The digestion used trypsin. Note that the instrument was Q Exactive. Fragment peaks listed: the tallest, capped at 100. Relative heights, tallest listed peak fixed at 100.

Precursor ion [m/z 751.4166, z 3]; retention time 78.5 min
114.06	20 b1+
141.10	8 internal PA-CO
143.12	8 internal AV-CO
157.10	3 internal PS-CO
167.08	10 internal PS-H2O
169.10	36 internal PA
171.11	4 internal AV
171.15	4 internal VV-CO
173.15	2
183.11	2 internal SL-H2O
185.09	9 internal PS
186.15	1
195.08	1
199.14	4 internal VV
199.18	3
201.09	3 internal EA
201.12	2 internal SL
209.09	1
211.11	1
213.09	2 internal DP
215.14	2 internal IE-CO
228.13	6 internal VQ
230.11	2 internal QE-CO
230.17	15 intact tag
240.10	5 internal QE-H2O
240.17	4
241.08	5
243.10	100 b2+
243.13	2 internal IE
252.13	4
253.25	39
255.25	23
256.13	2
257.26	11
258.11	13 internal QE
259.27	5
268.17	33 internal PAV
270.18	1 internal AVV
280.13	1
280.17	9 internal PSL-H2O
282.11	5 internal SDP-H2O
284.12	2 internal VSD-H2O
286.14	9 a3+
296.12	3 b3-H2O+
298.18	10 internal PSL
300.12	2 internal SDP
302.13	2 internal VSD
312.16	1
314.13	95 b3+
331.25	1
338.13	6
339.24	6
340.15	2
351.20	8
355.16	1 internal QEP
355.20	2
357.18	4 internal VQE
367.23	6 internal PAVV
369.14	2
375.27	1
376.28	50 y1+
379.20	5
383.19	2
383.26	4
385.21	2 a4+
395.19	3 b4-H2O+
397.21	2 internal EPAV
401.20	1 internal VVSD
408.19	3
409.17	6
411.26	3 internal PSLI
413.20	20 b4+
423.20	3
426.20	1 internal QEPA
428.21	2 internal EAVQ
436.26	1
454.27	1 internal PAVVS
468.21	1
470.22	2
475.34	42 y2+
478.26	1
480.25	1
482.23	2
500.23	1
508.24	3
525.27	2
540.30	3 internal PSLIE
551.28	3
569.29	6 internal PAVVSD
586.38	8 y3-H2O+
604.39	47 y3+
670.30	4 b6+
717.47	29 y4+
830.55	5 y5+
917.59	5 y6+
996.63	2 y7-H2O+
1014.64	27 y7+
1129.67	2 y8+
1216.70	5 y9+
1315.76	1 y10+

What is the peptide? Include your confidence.
(ac)-AEAVQEPAVVSDPSLIEVK(tmt)
Est. probability: 99%

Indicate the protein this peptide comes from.
Ribosomal protein S5 (KIW84_054908, A0A9D4WUB2, Pisum sativum), residues 2 to 20.

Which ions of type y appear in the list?
y1, y2, y3, y4, y5, y6, y7, y8, y9 and y10.